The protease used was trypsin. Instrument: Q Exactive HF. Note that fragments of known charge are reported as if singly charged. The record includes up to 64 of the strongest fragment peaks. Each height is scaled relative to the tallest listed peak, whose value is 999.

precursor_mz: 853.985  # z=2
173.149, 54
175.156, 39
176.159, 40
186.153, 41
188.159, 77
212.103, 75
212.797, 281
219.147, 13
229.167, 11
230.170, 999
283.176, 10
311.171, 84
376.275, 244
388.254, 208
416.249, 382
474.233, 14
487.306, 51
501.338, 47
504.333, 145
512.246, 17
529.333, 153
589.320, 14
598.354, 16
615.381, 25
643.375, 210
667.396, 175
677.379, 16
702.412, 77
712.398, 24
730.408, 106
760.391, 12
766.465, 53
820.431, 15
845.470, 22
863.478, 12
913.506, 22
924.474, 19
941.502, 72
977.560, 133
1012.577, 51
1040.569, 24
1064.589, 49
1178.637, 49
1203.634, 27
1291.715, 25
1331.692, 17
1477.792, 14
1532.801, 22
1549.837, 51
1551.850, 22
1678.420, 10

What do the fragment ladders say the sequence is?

The precursor is at m/z 853.985, its charge is 2+, and its neutral mass is 1705.955 Da.

y series (read from the C-terminus; start 19.018, water plus a proton):
y1 376.275: +357.257 = K(+229.16)
y2 504.333: +128.058 = Q
y3 667.396: +163.063 = Y
y4 766.465: +99.069 = V
y6 977.560: +211.095 = possibly N + P
y7 1064.589: +87.029 = S
y8 1178.637: +114.048 = N
y9 1291.715: +113.078 = L/I
From the final y ion to the full peptide (MH+): 415.25 = W with the terminal +229.16

From a start of one proton (1.007), the b ions read from the N-terminal end:
b1 416.249: +415.242 = W with the terminal +229.16
b2 529.333: +113.084 = L/I
b3 643.375: +114.042 = N
b4 730.408: +87.033 = S
b6 941.502: +211.094 = possibly N + P
b7 1040.569: +99.067 = V
b8 1203.634: +163.065 = Y
b9 1331.692: +128.058 = Q
The whole peptide (MH+ - H2O) lies 357.26 above the last b ion, matching K(+229.16)

That gives [+229.1629]-WLNS[211.094]VYQK[+229.1629]; these steps do not settle the rest. Any L could be I.

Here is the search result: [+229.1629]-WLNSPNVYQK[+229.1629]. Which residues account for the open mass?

211.094 = PN (calculated 211.096)
The whole peptide comes to 1705.956 Da, against 1705.955 measured.

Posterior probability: 99%
Peak assignments: 212.103 [internal PN]; 230.170 [cleaved tag]; 311.171 [internal PNV]; 376.275 [y1]; 388.254 [a1]; 416.249 [b1]; 474.233 [internal PNVY]; 487.306 [y2-NH3]; 501.338 [a2]; 504.333 [y2]; 529.333 [b2]; 615.381 [a3]; 643.375 [b3]; 667.396 [y3]; 702.412 [a4]; 712.398 [b4-H2O]; 730.408 [b4]; 766.465 [y4]; 845.470 [precursor-NH3++]; 863.478 [y5-NH3]; 913.506 [a6]; 924.474 [b6-NH3]; 941.502 [b6]; 977.560 [y6]; 1012.577 [a7]; 1040.569 [b7]; 1064.589 [y7]; 1178.637 [y8]; 1203.634 [b8]; 1291.715 [y9]; 1331.692 [b9]